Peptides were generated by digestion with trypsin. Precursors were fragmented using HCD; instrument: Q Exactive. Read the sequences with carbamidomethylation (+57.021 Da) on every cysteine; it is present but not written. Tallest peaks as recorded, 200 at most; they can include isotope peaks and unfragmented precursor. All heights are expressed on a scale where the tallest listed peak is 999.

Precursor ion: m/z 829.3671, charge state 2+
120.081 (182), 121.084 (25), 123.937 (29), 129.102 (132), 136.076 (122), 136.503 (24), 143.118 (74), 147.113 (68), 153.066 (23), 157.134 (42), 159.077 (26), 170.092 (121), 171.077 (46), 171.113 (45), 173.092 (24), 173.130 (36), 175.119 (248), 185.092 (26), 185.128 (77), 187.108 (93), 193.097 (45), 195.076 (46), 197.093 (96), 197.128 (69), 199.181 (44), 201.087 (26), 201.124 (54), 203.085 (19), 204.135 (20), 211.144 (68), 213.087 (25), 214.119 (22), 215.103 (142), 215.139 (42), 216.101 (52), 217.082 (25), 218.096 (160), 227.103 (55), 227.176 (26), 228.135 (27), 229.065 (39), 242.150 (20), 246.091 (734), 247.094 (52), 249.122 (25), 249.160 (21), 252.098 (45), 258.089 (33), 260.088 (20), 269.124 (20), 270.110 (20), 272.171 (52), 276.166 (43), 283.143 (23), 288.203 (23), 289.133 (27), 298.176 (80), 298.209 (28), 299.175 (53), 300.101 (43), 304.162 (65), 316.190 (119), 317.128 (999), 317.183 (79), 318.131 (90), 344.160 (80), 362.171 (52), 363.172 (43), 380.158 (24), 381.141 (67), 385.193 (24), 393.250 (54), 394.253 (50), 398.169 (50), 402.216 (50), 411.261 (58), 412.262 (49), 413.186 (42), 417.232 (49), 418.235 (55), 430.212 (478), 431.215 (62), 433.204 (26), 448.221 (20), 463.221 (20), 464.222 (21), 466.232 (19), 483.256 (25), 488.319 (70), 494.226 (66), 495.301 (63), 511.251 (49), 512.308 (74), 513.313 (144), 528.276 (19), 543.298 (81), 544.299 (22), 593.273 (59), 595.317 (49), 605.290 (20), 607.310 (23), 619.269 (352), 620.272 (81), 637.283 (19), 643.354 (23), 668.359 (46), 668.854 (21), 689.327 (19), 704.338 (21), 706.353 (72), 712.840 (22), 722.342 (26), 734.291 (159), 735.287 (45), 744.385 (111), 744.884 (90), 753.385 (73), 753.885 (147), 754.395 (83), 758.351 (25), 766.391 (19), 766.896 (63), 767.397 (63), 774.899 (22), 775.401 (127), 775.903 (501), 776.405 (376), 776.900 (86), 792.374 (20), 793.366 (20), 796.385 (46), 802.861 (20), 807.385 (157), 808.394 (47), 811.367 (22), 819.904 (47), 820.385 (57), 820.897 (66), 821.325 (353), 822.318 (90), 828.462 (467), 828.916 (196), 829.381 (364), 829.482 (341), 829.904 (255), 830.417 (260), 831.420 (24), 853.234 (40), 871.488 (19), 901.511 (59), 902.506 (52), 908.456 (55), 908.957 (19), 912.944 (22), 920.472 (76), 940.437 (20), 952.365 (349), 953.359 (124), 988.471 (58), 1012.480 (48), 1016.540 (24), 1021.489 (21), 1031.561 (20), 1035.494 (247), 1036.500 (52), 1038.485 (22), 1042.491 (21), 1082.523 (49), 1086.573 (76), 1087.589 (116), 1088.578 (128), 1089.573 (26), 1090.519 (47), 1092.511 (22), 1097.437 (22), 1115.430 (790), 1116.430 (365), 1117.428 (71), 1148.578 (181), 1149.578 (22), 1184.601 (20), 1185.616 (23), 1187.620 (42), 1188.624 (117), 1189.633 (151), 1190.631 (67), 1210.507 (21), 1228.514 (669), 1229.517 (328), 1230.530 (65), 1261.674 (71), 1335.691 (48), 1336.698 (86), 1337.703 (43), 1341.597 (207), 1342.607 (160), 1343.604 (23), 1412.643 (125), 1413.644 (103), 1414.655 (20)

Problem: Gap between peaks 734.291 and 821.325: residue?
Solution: It works out to 87.034, which fits serine (S) (residue mass 87.032).

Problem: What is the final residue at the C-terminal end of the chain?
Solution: That is arginine (R).

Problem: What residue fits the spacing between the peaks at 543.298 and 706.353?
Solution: Here the gap is 163.055, a match for tyrosine (Y) with its residue mass of 163.063.

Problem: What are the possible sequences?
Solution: NMAIIYMSN(+0.98)GEEER
Assignment confidence: 0.99

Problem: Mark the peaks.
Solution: {"175.12": "y1", "304.16": "y2", "433.20": "y3", "619.27": "y5", "734.29": "y6", "821.33": "y7", "952.37": "y8", "1115.43": "y9", "1228.51": "y10", "1341.60": "y11", "1412.64": "y12", "246.09": "b2", "317.13": "b3", "430.21": "b4", "543.30": "b5", "706.35": "b6", "1210.51": "y10-H2O", "229.07": "b2-NH3", "300.10": "b3-NH3", "413.19": "b4-NH3", "689.33": "b6-NH3", "218.10": "a2", "289.13": "a3", "402.22": "a4", "157.13": "internal AI-CO", "185.13": "internal AI", "199.18": "internal II-CO", "203.09": "internal MA", "227.18": "internal II", "260.09": "internal SN(+0.98)G", "136.08": "Imm-Y", "247.09": "b2 13C", "318.13": "b3 13C", "431.22": "b4 13C", "544.30": "b5 13C", "620.27": "y5 13C", "735.29": "y6 13C", "1116.43": "y9 13C", "1117.43": "y9 13C2", "1229.52": "y10 13C", "1230.53": "y10 13C2", "1342.61": "y11 13C", "1343.60": "y11 13C2", "1413.64": "y12 13C", "1414.66": "y12 13C2"}